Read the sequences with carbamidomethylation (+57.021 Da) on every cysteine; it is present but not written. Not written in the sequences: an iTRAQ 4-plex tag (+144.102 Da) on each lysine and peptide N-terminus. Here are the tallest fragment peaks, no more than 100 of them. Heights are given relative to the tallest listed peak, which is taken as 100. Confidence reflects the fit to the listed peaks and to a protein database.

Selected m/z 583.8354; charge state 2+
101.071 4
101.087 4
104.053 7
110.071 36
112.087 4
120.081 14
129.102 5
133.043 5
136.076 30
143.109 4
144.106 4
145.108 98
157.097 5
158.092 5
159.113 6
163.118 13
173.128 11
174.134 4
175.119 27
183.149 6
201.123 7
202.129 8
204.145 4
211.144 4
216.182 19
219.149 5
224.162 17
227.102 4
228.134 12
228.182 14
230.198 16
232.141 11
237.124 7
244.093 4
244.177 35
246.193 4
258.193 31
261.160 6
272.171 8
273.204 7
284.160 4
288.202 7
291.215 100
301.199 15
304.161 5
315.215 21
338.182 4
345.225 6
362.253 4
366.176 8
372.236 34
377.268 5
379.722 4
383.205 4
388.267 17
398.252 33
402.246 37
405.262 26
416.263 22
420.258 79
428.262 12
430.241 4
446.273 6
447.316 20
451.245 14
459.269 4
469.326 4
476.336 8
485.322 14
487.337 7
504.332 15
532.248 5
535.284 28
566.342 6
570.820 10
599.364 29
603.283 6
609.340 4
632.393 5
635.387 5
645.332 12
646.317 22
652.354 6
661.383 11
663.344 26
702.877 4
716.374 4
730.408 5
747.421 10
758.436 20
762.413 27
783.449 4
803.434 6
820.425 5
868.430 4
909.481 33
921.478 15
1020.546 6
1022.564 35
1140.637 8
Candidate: LFVQDEK
Confidence: 99%
Alternatives: nothing close
PTMs: only the fixed ones | Calculated monoisotopic mass: 1165.6587 Da | Error: -2.1 ppm | Bond coverage: 6 of 6 | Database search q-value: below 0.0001 | Measured neutral mass: 1165.656 Da | Residues the ladder does not order: none
Matched peaks:
* 291.215 = y1
* 145.108 = intact tag
* 420.258 = y2
* 402.246 = y2-H2O
* 909.481 = y6
* 258.193 = b1
* 535.284 = y3
* 762.413 = y5
* 405.262 = b2
* 663.344 = y4
* 646.317 = y4-NH3
* 230.198 = a1
* 504.332 = b3
* 120.081 = F immonium
* 645.332 = y4-H2O
* 747.421 = b5
* 476.336 = a3
* 273.204 = y1-H2O
* 632.393 = b4
* 377.268 = a2
* 101.071 = Q immonium

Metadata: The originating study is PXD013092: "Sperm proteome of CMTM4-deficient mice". Organism: Mus musculus. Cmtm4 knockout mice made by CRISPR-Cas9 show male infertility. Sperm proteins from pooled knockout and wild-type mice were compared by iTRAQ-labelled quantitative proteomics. Sample conditions: material: sperm; itraq mix: Cmtm4 knockout and wild type. Digestion of the proteins employed trypsin. Spectrometer: Q Exactive.